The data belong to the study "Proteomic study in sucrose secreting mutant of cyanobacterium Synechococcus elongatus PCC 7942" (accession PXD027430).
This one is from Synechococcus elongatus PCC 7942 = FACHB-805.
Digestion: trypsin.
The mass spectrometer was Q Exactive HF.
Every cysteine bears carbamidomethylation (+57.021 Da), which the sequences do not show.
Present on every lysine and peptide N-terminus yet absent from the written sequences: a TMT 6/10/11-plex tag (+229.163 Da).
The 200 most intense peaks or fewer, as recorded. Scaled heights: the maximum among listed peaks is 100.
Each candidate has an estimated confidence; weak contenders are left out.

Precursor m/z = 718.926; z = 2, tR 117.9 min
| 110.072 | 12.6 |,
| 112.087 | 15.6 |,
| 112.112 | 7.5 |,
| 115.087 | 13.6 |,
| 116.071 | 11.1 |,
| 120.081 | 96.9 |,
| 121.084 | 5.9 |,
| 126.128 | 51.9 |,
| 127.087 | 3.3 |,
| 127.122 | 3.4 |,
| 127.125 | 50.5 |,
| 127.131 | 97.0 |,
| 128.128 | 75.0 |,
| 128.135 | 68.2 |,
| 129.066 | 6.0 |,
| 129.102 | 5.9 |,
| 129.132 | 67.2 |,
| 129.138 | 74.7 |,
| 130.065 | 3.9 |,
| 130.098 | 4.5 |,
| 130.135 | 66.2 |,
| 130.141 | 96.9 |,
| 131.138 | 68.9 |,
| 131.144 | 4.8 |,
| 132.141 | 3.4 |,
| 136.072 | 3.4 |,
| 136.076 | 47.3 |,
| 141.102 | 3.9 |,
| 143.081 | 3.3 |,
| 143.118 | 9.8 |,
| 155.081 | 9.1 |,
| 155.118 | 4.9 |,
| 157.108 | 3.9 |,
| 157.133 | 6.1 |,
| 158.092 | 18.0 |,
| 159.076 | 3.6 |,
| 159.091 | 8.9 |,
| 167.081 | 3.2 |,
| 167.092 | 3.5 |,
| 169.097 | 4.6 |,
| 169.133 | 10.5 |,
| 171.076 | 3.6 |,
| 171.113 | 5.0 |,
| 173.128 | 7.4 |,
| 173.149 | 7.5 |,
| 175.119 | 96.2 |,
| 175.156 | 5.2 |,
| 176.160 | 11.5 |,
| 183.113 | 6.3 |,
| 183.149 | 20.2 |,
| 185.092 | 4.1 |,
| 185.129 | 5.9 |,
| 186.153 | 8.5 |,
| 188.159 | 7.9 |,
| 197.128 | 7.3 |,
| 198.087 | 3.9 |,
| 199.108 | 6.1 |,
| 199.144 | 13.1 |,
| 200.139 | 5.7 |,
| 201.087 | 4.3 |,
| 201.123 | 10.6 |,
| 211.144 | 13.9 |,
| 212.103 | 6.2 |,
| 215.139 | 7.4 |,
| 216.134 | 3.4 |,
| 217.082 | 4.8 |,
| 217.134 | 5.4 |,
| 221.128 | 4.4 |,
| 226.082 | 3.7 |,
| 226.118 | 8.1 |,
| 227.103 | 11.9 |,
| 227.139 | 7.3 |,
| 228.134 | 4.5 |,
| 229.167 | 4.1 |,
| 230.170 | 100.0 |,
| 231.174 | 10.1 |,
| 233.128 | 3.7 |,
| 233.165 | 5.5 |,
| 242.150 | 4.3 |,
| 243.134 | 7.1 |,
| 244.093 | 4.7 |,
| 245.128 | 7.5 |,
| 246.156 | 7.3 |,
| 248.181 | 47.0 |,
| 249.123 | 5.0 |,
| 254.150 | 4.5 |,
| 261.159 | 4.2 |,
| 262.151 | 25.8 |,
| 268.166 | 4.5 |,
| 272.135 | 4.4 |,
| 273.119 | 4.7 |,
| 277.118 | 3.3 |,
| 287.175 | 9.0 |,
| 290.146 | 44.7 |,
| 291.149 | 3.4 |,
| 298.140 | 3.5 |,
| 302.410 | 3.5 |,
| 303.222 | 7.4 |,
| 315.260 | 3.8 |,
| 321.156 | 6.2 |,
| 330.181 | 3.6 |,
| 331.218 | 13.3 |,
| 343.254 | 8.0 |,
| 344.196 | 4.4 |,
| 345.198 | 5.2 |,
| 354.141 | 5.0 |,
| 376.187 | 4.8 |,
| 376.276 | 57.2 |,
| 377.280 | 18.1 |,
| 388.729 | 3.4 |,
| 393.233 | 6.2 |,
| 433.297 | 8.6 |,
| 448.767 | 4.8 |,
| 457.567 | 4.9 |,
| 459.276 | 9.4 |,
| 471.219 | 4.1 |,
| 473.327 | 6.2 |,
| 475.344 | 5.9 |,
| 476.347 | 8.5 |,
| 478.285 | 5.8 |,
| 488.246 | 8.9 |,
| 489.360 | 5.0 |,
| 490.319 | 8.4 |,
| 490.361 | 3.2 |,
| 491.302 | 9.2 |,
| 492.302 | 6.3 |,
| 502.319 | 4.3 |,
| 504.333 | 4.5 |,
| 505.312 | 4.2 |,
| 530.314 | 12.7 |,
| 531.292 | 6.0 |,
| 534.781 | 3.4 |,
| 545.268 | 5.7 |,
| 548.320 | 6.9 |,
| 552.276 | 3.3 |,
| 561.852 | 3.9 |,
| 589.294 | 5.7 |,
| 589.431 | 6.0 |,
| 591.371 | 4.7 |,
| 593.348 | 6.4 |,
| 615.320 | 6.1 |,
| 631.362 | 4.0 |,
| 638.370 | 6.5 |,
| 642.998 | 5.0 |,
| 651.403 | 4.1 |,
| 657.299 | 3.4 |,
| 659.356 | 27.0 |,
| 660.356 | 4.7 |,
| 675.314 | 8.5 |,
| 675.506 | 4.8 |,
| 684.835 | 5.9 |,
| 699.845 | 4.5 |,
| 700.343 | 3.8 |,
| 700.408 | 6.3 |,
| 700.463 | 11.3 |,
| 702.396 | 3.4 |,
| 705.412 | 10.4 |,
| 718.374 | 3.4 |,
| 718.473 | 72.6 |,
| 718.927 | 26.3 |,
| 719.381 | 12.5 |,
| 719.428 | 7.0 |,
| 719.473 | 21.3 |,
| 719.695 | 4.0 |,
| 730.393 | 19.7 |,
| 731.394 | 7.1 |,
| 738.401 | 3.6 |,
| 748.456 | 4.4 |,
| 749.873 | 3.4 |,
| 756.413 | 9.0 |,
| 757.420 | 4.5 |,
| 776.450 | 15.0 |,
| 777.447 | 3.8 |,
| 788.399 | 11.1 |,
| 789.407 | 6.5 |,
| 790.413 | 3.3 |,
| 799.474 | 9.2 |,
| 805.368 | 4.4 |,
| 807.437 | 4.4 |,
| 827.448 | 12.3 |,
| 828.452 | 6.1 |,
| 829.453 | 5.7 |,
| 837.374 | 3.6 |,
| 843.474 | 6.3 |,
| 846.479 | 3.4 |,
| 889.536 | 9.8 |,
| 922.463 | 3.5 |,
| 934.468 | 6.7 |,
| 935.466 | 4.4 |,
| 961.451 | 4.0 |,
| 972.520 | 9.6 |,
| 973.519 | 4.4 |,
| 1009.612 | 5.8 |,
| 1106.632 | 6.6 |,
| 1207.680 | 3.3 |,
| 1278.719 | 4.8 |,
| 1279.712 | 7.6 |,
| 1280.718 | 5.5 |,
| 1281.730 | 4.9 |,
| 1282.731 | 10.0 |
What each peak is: 112.09 is imm R-NH3; 120.08 is imm F; 121.08 is imm F isotope; 126.13 is reporter; 127.12 is reporter; 127.13 is reporter; 127.13 is reporter; 128.13 is reporter; 128.14 is reporter; 129.13 is reporter; 129.14 is reporter; 130.14 is reporter; 130.14 is reporter; 131.14 is reporter; 131.14 is reporter; 132.14 is reporter isotope; 136.08 is imm Y; 157.11 is y1-H2O; 158.09 is y1-NH3; 175.12 is y1; 230.17 is intact tag; 231.17 is intact tag isotope; 303.22 is a1; 321.16 is y2-NH3; 331.22 is b1; 478.29 is b2; 531.29 is y4-NH3; 548.32 is y4; 591.37 is b3; 705.41 is b4; 718.93 is precursor++; 719.43 is precursor++ isotope; 748.46 is a5; 776.45 is b5; 777.45 is b5 isotope; 846.48 is y7; 889.54 is b6; 1106.63 is y9
First choice: TFINALPIYR
Confidence in the match: 99%
Runners-up: -
Modified residues: only the fixed ones
Matched intensity: 50%
Bond coverage: 7 of 9
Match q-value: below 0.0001